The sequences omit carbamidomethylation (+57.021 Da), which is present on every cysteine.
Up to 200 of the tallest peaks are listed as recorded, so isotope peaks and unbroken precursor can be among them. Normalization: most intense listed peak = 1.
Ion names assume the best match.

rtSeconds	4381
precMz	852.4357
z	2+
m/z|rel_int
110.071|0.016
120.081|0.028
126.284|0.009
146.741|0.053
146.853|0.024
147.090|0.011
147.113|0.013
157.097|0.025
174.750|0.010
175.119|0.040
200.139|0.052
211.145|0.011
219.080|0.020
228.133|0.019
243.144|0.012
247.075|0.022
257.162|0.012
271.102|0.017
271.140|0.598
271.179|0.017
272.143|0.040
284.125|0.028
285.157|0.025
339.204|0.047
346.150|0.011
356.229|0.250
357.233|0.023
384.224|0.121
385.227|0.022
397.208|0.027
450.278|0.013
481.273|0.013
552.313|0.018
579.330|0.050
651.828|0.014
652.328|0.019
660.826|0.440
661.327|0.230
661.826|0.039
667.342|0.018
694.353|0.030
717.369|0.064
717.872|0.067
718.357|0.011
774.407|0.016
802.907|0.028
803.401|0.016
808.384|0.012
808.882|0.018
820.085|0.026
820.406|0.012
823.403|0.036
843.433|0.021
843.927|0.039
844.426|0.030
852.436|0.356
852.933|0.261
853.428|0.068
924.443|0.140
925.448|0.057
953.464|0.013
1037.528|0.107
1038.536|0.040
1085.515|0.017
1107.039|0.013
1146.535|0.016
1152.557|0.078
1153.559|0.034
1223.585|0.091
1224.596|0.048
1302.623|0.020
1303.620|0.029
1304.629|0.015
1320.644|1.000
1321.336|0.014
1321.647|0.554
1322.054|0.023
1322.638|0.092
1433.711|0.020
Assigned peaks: imm. F = 120.081; b2 = 157.097; y1 = 175.119; NL-CO internal = 200.139; LP internal = 211.145; NL internal = 228.133; a3 = 243.144; b3 = 271.140; b3 isotope = 272.143; PAD internal = 284.125; GNL internal = 285.157; a4 = 356.229; a4 isotope = 357.233; b4 = 384.224; b4 isotope = 385.227; LPAD internal = 397.208; y3 = 450.278; b5 = 481.273; b6 = 552.313; y4 = 579.330; y11-H2O++ = 651.828; y11-H2O++ isotope = 652.328; y11++ = 660.826; y11++ isotope = 661.327; y11++ 2nd isotope = 661.826; b7 = 667.342; y5 = 694.353; y12++ = 717.369; y12++ isotope = 717.872; y14++ = 802.907; y6 = 823.403; precursor-H2O++ = 843.433; precursor-NH3++ = 843.927; precursor-NH3++ isotope = 844.426; precursor++ = 852.436; precursor++ isotope = 852.933; precursor++ 2nd isotope = 853.428; y7 = 924.443; y7 isotope = 925.448; y8 = 1037.528; y8 isotope = 1038.536; y9 = 1152.557; y9 isotope = 1153.559; y10 = 1223.585; y10 isotope = 1224.596; y11-H2O = 1302.623; y11-NH3 = 1303.620; y11-NH3 isotope = 1304.629; y11 = 1320.644; y11 isotope = 1321.647
Putative peptide: VGNLPADITEDEFKR
How sure: 0.99
Modifications: none | Mass error: +2.5 ppm | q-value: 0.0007 | Source protein: Splicing factor, proline- and glutamine-rich (Sfpq, Q8VIJ6) | Protein's organism: Mus musculus | Peptide ends: one end was not made by the enzyme | Order taken from the database: F13-K14

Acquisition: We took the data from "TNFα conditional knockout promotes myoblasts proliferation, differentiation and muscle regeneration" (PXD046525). The sample material stems from Mus musculus. Sample conditions: material: primary myoblasts; genotype: floxed control (Tnf flox); time: 2 days differentiation; extract: nuclear protein fraction. Digestion of the proteins employed trypsin. Spectra were acquired by HCD fragmentation; the instrument was Orbitrap Exploris 480.